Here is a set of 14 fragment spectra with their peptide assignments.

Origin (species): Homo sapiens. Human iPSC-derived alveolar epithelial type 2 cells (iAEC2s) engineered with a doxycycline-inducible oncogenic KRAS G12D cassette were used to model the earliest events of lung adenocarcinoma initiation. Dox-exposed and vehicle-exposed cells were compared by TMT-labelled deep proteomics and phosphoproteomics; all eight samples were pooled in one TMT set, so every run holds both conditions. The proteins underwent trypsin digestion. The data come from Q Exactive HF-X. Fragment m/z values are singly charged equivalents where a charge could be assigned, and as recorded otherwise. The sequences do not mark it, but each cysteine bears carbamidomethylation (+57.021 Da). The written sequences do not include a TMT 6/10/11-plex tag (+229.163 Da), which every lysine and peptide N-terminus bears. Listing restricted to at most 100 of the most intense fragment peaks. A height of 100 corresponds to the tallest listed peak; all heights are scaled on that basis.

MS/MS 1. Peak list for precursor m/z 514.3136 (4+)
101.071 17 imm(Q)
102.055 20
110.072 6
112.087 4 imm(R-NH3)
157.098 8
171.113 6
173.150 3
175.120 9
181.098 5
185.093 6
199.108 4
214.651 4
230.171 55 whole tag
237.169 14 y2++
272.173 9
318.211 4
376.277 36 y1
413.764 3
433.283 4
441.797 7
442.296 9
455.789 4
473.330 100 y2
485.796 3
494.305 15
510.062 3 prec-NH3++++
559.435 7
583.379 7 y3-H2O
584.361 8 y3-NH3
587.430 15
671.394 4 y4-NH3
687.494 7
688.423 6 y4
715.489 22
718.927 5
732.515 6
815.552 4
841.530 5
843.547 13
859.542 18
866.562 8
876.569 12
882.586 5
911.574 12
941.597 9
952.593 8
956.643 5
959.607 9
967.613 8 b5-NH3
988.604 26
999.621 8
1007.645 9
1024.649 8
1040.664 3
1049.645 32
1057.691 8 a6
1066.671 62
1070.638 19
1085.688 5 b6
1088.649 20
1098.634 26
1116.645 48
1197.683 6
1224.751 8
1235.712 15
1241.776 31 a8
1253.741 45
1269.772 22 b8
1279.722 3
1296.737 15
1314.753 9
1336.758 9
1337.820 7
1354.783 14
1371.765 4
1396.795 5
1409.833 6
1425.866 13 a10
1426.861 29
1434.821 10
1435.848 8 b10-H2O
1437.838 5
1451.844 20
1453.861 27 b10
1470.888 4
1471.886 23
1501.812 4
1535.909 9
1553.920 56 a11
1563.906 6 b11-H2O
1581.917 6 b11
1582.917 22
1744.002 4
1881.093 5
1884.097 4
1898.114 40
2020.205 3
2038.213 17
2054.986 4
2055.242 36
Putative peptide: GRPSKTPSPSQPK (99%)
Precursor error: +0.0 ppm
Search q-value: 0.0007
Residues the ladder does not order: G1-T6, P7-S8

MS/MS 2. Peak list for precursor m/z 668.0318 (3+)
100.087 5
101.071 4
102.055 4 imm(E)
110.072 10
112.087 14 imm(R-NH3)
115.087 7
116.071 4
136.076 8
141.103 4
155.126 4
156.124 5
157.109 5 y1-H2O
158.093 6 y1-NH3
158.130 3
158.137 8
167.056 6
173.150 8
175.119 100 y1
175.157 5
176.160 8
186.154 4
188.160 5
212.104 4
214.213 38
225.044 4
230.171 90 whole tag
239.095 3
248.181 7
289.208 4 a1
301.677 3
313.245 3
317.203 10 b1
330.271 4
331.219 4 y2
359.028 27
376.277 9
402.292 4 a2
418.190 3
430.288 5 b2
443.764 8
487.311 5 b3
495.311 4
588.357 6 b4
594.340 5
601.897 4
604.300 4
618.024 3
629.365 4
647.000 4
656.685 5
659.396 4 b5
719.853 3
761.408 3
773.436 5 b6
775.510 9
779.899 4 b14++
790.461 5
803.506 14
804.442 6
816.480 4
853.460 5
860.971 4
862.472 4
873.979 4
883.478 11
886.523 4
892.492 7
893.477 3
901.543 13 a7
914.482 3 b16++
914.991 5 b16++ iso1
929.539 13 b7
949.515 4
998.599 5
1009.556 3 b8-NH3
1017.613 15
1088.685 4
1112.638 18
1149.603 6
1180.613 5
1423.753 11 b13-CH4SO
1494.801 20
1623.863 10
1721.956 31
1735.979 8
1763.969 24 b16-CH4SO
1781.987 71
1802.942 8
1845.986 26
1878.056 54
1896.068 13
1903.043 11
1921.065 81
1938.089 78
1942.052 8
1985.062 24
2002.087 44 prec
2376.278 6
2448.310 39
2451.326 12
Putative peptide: SIGTANRPM[Oxidation]GAGEALRR (90%)
Precursor error: -0.3 ppm
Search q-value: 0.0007
Residues the ladder does not order: P8-A14

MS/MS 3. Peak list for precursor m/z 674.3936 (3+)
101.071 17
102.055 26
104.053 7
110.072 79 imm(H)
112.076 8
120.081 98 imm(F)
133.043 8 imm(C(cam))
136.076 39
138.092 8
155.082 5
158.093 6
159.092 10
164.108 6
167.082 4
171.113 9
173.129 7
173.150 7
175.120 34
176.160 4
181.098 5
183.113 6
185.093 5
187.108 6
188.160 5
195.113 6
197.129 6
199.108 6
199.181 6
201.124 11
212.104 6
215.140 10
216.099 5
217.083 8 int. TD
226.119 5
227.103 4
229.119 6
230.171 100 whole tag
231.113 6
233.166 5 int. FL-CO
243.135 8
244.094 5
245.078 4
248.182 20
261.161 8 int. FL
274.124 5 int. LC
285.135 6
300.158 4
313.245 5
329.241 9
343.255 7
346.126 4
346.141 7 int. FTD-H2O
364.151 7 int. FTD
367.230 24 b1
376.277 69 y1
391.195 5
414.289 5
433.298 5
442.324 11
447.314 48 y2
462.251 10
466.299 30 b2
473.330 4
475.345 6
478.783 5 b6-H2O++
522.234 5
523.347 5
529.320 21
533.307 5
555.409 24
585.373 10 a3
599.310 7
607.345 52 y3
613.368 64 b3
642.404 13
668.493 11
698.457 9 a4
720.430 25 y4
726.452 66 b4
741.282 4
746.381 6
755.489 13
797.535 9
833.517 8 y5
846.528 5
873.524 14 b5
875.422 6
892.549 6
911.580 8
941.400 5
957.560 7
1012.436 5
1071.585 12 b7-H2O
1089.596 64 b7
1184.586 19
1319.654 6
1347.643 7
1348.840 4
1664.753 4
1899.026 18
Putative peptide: HVFLFTDVLLCAK (99%)
Precursor error: +0.2 ppm
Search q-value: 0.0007
Residues the ladder does not order: T6-D7

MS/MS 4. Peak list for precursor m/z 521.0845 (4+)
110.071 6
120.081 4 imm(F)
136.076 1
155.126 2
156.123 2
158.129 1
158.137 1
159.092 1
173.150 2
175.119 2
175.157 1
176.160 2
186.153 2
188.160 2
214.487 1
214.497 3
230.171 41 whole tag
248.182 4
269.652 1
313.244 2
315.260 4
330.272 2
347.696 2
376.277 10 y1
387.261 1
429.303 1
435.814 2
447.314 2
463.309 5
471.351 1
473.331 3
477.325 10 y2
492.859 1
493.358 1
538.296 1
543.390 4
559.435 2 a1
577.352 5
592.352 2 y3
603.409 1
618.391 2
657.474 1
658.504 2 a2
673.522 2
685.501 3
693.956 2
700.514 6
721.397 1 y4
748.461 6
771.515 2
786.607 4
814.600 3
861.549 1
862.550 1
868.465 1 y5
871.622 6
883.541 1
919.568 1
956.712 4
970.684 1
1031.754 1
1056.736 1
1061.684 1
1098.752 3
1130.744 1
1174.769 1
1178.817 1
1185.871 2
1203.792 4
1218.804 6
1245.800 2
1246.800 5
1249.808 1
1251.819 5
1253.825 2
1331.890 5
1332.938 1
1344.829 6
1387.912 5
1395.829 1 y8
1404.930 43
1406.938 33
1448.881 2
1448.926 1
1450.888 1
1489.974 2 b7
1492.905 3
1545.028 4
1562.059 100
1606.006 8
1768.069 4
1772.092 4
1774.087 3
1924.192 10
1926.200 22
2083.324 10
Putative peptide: KVGKLFEDTK (90%)
Precursor error: +1.0 ppm
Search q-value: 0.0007
Residues the ladder does not order: K1-V2, G3-L5

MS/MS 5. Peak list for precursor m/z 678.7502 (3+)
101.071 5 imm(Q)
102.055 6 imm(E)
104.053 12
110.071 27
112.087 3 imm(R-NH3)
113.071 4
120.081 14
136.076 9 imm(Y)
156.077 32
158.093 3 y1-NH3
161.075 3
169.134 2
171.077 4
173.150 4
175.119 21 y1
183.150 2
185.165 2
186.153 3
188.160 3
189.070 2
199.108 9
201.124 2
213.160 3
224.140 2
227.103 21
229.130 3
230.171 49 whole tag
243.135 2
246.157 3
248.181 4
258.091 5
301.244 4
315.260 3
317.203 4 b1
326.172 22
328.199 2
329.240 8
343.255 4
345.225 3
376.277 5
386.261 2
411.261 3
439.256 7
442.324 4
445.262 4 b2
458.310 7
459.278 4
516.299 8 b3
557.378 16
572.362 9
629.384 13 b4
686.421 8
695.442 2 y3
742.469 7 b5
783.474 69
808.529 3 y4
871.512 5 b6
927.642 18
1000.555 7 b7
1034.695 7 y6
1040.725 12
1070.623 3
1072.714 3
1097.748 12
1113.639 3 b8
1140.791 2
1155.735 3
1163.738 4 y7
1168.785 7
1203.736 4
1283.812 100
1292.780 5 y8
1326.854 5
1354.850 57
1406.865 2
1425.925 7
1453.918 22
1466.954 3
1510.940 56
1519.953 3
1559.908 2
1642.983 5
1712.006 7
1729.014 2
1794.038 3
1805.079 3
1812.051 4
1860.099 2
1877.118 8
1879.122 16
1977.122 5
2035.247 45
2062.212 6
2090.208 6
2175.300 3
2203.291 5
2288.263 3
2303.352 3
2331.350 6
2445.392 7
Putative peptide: SQALIEELLLYKR (90%)
Precursor error: -0.1 ppm
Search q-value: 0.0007
Residues the ladder does not order: Y11-K12

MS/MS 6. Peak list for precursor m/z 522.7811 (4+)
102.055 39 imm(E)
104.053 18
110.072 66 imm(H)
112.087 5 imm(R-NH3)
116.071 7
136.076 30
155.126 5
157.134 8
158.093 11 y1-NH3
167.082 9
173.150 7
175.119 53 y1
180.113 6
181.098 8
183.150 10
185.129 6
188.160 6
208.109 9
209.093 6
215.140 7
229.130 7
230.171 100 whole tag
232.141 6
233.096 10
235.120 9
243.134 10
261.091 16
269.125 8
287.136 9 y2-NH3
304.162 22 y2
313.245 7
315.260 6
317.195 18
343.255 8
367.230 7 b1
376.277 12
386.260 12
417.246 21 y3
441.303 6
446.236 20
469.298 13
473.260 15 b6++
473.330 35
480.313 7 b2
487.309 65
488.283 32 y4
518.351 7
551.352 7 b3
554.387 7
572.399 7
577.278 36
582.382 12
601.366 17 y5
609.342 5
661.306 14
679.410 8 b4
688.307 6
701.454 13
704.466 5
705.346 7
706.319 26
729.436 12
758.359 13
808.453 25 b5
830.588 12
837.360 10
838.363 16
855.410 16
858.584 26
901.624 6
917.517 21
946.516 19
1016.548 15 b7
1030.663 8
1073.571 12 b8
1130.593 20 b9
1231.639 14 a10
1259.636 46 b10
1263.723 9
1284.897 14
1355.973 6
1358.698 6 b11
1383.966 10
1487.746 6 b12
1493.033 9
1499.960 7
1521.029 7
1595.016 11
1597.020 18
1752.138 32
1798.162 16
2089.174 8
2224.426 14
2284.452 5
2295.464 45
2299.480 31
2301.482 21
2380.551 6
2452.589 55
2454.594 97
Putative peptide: HLAQEHAGGEVELAIER (99%)
Precursor error: -0.5 ppm
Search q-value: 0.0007
Residues the ladder does not order: none

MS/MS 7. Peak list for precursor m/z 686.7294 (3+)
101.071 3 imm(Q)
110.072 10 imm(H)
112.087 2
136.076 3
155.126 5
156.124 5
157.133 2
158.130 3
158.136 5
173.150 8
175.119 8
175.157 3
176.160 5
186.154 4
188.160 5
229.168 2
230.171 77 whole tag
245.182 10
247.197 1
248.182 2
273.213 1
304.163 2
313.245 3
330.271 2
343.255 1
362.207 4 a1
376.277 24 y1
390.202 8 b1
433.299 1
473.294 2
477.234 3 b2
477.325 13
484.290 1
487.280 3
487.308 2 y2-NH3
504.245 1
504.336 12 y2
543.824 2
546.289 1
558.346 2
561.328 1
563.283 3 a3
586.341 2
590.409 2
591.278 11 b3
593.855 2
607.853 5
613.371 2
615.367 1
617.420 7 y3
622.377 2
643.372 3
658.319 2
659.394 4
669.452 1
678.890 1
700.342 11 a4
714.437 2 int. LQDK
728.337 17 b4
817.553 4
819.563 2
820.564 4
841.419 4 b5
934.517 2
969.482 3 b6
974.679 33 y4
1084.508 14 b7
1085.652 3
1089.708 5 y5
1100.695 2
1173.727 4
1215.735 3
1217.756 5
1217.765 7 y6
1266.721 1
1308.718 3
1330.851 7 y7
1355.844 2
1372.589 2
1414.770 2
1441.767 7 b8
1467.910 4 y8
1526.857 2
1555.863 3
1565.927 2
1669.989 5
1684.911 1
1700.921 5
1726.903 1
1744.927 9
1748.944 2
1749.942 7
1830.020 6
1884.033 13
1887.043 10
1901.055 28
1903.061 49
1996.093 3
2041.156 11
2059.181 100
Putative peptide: CSNHLQDKIQK (99%)
Precursor error: +0.2 ppm
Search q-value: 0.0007
Residues the ladder does not order: none

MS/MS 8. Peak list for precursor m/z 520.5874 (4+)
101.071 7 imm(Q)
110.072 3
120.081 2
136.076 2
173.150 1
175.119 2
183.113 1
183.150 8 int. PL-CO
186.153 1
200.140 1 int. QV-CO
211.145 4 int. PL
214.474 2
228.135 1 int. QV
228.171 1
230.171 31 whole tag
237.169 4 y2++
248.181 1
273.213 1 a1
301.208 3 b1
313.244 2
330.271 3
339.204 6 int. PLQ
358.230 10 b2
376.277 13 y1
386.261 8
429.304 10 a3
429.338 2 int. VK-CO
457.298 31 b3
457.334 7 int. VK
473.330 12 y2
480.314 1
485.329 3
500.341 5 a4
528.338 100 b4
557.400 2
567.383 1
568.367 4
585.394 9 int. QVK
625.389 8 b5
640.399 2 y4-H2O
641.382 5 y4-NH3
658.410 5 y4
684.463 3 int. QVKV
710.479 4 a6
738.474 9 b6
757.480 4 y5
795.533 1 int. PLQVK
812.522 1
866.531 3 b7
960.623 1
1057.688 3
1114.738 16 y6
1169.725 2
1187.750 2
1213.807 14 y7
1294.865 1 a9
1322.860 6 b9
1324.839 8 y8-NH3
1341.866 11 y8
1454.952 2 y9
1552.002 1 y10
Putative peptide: AGVAPLQVKVQGPK (99%)
Precursor error: +1.0 ppm
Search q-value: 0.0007
Residues the ladder does not order: Q11-G12

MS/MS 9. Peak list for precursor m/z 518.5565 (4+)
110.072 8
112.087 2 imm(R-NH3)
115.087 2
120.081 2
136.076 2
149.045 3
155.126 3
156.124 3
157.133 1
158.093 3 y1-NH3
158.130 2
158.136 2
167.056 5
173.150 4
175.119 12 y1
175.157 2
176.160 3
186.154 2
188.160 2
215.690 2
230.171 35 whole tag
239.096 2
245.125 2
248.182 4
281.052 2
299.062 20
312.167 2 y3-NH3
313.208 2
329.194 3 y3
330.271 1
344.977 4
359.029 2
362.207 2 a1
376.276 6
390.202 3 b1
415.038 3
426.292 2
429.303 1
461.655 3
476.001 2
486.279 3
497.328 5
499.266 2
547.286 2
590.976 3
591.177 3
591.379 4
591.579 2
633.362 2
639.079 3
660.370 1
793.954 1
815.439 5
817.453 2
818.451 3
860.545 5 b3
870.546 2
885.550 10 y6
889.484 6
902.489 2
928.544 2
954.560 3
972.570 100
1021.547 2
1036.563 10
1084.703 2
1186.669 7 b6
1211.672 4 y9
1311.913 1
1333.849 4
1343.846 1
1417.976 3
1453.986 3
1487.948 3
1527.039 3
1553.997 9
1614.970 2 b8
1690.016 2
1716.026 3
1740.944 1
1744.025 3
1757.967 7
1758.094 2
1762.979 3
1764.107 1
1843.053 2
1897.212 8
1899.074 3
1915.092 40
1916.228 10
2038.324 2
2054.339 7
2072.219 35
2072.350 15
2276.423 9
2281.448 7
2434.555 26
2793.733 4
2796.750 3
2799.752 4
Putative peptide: CIKPNDAKQPGR (90%)
Precursor error: -0.4 ppm
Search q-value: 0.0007
Residues the ladder does not order: I2-K3, P4-D6, A7-K8, P10-G11

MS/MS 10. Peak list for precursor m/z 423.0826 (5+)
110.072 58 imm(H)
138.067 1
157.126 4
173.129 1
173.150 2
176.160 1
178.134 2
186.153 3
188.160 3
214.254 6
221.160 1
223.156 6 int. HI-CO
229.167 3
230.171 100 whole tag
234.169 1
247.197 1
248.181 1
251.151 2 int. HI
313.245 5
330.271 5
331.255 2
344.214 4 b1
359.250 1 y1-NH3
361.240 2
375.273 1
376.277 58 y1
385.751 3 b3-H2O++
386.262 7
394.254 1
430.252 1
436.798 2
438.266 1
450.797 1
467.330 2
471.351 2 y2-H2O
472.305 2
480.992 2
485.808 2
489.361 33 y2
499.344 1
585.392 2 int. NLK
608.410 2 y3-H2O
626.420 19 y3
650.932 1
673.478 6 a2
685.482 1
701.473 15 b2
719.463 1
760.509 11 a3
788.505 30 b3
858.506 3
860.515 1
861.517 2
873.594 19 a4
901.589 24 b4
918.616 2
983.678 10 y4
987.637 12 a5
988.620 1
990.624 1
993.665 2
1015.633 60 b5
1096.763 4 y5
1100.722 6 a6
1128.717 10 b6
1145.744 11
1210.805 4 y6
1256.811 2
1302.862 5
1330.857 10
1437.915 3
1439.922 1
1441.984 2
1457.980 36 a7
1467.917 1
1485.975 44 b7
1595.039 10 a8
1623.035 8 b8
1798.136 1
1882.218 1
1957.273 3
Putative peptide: NKSLNLKHIK (99%)
Precursor error: +0.2 ppm
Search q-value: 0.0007
Residues the ladder does not order: none

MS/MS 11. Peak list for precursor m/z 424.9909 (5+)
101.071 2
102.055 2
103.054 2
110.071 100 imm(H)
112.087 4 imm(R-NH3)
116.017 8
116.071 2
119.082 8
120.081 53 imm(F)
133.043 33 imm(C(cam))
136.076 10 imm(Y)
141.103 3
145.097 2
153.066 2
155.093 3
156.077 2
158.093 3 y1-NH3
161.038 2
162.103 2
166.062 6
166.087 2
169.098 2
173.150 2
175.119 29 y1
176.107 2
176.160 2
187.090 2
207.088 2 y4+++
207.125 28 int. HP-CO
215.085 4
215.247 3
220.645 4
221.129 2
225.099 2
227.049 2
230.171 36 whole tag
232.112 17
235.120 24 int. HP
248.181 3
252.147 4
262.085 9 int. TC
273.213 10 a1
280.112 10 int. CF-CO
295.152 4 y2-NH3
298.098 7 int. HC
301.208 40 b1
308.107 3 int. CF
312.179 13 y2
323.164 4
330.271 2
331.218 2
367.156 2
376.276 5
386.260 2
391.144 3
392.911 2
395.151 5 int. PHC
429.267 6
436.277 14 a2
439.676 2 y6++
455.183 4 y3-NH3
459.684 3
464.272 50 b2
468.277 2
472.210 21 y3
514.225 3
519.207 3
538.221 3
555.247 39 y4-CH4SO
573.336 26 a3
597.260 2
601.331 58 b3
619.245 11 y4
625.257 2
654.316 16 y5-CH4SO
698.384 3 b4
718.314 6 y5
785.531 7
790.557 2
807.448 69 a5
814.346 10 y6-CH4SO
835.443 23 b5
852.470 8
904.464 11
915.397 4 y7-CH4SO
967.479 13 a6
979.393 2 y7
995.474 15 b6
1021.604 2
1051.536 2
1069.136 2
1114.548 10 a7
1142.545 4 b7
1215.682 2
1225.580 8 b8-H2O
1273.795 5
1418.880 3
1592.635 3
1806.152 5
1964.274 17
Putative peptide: AYHPHCFTCVM[Oxidation]CHR (99%)
Precursor error: +0.8 ppm
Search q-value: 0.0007
Residues the ladder does not order: none

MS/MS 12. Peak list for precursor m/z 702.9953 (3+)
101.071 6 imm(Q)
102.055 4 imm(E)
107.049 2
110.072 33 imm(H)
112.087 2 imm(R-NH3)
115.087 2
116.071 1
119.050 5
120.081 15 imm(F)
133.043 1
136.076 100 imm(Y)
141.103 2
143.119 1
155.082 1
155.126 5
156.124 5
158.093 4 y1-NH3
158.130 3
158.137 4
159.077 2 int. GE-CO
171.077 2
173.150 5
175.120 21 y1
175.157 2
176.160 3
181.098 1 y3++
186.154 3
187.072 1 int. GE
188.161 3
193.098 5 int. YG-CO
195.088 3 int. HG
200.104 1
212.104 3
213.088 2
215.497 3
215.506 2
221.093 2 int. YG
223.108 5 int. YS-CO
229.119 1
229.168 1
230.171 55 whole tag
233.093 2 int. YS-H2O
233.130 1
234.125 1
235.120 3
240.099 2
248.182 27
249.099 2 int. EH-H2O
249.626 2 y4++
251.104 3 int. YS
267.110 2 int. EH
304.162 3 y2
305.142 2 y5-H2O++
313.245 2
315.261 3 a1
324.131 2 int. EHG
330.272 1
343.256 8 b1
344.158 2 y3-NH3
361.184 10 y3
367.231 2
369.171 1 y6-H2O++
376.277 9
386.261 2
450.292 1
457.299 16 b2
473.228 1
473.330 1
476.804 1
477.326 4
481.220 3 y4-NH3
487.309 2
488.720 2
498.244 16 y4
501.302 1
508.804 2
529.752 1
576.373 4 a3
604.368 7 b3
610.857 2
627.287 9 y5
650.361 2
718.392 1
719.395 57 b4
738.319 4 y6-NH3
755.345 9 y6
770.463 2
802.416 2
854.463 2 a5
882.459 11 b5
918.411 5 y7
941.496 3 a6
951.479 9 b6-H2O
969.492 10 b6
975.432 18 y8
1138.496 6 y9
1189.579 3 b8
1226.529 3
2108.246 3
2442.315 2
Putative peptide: LNFDYSYGYQEHGER (99%)
Precursor error: -0.2 ppm
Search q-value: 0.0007
Residues the ladder does not order: none

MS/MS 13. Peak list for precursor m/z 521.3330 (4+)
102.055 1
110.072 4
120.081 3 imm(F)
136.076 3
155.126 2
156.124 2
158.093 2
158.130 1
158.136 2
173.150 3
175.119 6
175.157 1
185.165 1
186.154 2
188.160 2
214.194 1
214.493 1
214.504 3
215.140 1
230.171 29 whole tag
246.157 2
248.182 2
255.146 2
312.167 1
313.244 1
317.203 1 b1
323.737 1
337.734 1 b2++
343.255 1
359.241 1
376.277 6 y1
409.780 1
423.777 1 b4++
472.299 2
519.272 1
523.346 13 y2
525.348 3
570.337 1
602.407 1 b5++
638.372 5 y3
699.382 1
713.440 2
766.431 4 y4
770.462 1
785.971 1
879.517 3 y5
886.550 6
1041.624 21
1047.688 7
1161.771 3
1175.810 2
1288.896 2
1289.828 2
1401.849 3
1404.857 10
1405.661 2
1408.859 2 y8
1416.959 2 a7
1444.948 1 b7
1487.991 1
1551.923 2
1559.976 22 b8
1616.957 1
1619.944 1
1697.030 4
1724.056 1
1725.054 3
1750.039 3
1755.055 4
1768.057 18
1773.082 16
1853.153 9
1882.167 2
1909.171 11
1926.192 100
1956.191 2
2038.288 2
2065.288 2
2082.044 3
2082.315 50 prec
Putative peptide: SKTAKLQDFK (90%)
Precursor error: +0.4 ppm
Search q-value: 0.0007
Residues the ladder does not order: T3-A4

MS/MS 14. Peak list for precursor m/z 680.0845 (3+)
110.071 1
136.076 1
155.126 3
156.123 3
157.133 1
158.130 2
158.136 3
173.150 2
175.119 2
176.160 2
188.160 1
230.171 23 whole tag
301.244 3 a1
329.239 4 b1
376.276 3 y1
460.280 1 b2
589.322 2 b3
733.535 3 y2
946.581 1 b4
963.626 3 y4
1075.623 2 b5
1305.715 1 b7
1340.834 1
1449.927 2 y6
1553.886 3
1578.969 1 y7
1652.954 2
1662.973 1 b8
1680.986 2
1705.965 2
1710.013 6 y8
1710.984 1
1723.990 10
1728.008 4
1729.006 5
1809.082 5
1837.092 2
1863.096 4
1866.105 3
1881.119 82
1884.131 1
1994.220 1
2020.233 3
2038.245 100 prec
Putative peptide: VMEKETEKK (90%)
Precursor error: +0.1 ppm
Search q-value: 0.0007
Residues the ladder does not order: T6-E7